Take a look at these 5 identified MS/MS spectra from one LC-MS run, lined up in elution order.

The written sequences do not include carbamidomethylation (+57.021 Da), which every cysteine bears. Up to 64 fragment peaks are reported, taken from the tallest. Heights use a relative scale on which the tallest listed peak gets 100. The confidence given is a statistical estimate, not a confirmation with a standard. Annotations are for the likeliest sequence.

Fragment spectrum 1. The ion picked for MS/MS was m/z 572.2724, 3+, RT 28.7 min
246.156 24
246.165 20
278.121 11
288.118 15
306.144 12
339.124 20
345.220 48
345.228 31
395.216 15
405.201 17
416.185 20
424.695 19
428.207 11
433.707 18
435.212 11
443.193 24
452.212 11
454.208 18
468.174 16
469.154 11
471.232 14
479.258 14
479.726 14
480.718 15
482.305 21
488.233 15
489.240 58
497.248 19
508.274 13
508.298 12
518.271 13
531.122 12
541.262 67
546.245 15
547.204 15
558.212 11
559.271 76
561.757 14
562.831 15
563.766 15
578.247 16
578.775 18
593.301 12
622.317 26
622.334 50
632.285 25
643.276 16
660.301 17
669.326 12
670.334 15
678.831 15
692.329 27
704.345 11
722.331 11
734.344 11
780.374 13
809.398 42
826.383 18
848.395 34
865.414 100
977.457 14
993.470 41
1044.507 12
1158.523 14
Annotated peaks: 865.414 = y8, 559.271 = b6, 541.262 = b6-H2O, 622.334 = y5, 993.470 = y9, 848.395 = y8-NH3, 345.228 = y3, 246.156 = y2, 424.695 = y8-NH3 2+, 497.248 = y9 2+, 578.775 = y10 2+, 288.118 = internal SAE, 488.233 = y9-H2O 2+, 678.831 = y12 2+, 508.298 = y4, 722.331 = b7, 734.344 = y6-NH3
Assignment: ASAESLYQGGENYVAR - 0.99
Precursor mass error: -0.3 ppm
Cleavages seen: 8 of 15
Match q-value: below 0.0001

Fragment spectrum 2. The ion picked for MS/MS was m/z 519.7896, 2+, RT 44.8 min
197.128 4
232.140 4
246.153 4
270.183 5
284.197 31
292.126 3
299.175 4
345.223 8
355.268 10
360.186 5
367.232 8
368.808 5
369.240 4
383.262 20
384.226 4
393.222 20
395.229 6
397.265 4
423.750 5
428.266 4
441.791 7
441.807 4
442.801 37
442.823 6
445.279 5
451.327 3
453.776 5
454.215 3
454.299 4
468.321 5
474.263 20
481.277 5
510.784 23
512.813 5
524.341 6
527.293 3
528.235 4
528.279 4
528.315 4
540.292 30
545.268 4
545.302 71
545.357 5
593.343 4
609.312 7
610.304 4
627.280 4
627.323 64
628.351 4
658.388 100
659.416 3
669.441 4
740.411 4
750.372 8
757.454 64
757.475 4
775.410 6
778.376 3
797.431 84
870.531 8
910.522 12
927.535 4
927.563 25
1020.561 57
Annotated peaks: 797.431 = y7, 627.323 = y5, 284.197 = internal IGL, 540.292 = y4, 510.784 = p-H2O 2+, 393.222 = y3, 910.522 = y8, 609.312 = y5-H2O, 395.229 = b4-NH3, 775.410 = b7-H2O, 481.277 = b5-H2O, 610.304 = y5-NH3, 740.411 = y6, 628.351 = b6-H2O, 246.153 = y2, 299.175 = b3
Assignment: QIGLSFFAR - 0.99
Precursor mass error: -1.1 ppm
Cleavages seen: 7 of 8
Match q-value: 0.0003

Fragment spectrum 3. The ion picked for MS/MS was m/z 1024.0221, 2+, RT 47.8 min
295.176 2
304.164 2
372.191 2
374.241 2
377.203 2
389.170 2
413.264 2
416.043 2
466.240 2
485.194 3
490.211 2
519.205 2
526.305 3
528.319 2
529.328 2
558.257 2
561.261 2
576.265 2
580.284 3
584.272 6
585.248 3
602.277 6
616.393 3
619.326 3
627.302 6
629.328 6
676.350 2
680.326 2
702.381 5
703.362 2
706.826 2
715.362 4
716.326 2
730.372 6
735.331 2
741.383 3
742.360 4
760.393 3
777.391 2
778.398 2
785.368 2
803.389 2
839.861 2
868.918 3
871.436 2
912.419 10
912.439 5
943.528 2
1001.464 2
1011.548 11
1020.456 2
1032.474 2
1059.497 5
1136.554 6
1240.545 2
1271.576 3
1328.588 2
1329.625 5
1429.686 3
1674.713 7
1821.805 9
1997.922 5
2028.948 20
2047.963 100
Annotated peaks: 1011.548 = y9, 602.277 = b6, 629.328 = y5, 584.272 = b6-H2O, 730.372 = y6, 715.362 = b7, 585.248 = b6-NH3, 485.194 = b5-H2O, 304.164 = y2, 389.170 = b4, 785.368 = b8-NH3
Assignment: AETSNVISSFPAITPDLER - 0.90
Precursor mass error: +1.3 ppm
Cleavages seen: 7 of 18
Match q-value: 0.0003
Likely also present: ILFMNTGPDFPTSSYETK/2 at m/z 1024.48, with 377.203 = y3, 619.326 = b5, 627.302 = y5, 777.391 = b7, 1059.497 = y9, 1271.576 = y11, 1821.805 = y16

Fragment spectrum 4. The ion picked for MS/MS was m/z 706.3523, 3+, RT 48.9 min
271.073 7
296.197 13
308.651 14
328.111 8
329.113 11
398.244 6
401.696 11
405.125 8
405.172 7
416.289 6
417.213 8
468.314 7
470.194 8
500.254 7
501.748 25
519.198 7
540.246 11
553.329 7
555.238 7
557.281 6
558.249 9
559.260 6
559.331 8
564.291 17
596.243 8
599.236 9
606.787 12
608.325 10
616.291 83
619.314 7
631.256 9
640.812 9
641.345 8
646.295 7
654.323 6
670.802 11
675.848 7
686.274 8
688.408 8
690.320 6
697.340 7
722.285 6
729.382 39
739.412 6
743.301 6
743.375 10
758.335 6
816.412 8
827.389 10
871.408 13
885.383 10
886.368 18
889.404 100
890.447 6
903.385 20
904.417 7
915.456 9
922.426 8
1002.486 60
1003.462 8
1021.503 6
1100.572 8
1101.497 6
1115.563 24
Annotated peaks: 889.404 = y8, 616.291 = y6, 1002.486 = y9, 729.382 = y7, 501.748 = y9 2+, 1115.563 = y10, 903.385 = b9, 886.368 = b9-NH3, 308.651 = y6 2+, 871.408 = y8-H2O, 885.383 = b9-H2O, 328.111 = internal PDD, 646.295 = b6, 559.260 = b5
Assignment: AEMLNSADAVILCLPDDAAK - 0.90
Precursor mass error: +8.0 ppm
Cleavages seen: 8 of 19
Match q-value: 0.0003

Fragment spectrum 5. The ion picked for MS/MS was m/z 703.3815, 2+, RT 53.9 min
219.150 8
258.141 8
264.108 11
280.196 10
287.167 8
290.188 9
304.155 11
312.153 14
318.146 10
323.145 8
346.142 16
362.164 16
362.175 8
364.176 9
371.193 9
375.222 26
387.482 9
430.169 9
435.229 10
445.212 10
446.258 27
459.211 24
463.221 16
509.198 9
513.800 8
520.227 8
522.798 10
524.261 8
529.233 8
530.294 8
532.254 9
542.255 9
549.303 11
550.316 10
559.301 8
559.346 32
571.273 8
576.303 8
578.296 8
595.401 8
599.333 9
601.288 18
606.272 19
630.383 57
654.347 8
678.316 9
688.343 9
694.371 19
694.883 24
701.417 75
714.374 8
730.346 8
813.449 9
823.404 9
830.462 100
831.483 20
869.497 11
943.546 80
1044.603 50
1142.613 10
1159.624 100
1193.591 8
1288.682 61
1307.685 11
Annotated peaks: 830.462 = y8, 1159.624 = y11, 943.546 = y9, 701.417 = y7, 1288.682 = y12-H2O, 630.383 = y6, 1044.603 = y10, 559.346 = y5, 446.258 = y4, 375.222 = y3, 459.211 = internal DTLE, 694.371 = p-H2O 2+, 463.221 = b4, 1142.613 = y11-NH3, 445.212 = b4-H2O, 522.798 = y10 2+, 371.193 = internal AIAD, 813.449 = y8-NH3, 362.175 = b3, 219.150 = a2, 513.800 = y10-H2O 2+, 576.303 = b5
Assignment: VFDTLEAAIADLK - 0.99
Precursor mass error: -1.1 ppm
Cleavages seen: 9 of 12
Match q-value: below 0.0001

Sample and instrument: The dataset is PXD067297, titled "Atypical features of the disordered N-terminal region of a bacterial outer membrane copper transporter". The sample was sourced from Caulobacter vibrioides NA1000. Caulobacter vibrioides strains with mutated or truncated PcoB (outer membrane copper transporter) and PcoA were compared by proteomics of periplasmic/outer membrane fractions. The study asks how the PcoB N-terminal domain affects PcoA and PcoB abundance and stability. Recorded for this sample: strain: NA1000; medium: PYE. The sample was digested using trypsin. The instrument used was timsTOF Pro.